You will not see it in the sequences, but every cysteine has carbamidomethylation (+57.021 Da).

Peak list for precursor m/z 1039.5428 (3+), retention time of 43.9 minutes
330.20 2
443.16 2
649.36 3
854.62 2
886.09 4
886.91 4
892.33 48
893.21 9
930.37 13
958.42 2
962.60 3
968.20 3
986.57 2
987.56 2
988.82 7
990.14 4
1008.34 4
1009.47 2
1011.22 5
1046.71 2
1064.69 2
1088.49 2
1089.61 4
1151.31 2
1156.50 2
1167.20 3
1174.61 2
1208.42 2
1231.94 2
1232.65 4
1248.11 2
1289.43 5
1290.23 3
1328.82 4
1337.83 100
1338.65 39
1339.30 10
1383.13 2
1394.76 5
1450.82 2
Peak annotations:
y19 2+	988.82
y23 2+	1174.61
y25 2+ +ND	1289.43
y26 2+ +P	1337.83
y26 3+	892.33
y28 2+ +LL	1450.82
b3 +SEL	330.20
b4 +L	443.16
b18 2+	930.37
y26-H2O 2+	1328.82
b19-H2O 2+	990.14
Proposed peptide: SELLPNDTASLGTTALQFHPAGPLQTPSPR
Estimated probability: 90%
Other contenders: none close
Modifications: none
Molecular formula: C137H218N38O45
Share of listed intensity explained: 59%
Bonds covered: 7 of 29
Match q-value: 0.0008

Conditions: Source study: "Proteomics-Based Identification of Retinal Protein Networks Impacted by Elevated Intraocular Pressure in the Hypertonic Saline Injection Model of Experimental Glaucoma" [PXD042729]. Organism(s): Rattus norvegicus. The sample: strain: Brown Norway; material: retina. Enzyme: trypsin. Spectrometer: LTQ Orbitrap Velos. Fragment m/z values are accurate only to about 0.5.